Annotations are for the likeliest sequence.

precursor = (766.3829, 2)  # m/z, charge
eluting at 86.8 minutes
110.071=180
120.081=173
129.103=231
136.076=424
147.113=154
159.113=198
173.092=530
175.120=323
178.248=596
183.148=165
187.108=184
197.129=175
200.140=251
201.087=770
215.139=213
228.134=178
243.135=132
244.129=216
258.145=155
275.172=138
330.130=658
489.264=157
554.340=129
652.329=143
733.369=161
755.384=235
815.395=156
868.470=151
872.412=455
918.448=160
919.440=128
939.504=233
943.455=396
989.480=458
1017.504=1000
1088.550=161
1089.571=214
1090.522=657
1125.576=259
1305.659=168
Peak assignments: [(159.113, "a2+"), (175.120, "y1+"), (187.108, "b2+"), (733.369, "y6+"), (918.448, "y8+"), (989.480, "y9+"), (1088.550, "y10+")]
Rank 1: SVEQVANAIQDMAR
Probability: 0.90
Modified residues: none; Formula: C62H106N20O23S; Calculated monoisotopic mass: 1530.7460 Da; Bonds covered: 6 of 13; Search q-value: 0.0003
Probably mixed in: AEEIFAGYYDVQK (2+, m/z 766.87): y1+ 147.113, b2+ 201.087, y2+ 275.172, b3+ 330.130, y4+ 489.264, y5+ 652.329, y6+ 815.395, y7+ 872.412, y8+ 943.455, y9+ 1090.522

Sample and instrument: Biological source: Moorella thermoacetica ATCC 39073. Recorded for this sample: strain: ATCC 39073. enzyme=trypsin. How were the spectra acquired? On Orbitrap Fusion Lumos, using HCD.